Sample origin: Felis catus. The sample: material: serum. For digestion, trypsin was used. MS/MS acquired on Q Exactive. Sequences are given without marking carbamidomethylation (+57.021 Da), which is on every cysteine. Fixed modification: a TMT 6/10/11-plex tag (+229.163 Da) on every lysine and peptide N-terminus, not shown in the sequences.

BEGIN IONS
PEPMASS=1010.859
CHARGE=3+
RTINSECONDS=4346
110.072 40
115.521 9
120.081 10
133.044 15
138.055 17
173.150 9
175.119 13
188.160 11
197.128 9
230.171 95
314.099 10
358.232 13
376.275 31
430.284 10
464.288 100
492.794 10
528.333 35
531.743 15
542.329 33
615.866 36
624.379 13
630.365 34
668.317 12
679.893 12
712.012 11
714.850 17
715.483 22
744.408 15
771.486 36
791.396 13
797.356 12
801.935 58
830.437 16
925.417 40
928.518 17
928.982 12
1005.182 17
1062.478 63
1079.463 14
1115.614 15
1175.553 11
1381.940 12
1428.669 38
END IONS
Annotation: y1 +R (175.119) | y6 (668.317) | y7 +E (797.356) | y8 +Q (925.417) | y9 +H (1062.478) | y9^2 (531.743) | y10 +I (1175.553) | y13^2 +GPV (714.850) | b1 +Q (358.232) | b2 +K (715.483) | b4^2 +PD (464.288) | b5^2 +G (492.794) | b6^2 +V (542.329) | b7^2 +F (615.866) | b8^2 +Q (679.893) | b9^2 +E (744.408) | b10^2 +D (801.935) | b11^2 +G (830.437) | p-NH3^3 (1005.182) | int. PV (197.128) | imm. H (110.072) | imm. F (120.081) | cleaved tag (230.171)
Peptide: QKPDGVFQEDGPVIHQEMTGGFR - 99%
Modified residues: only the fixed ones; Chemical formula: C128[13C]8H210N34[15N]2O40S; Theoretical neutral mass: 3029.5435 Da; Explained intensity: 65%; Cleavages seen: 16 of 22; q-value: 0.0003; Residues the ladder does not order: P3-D4, P12-V13, M18-F22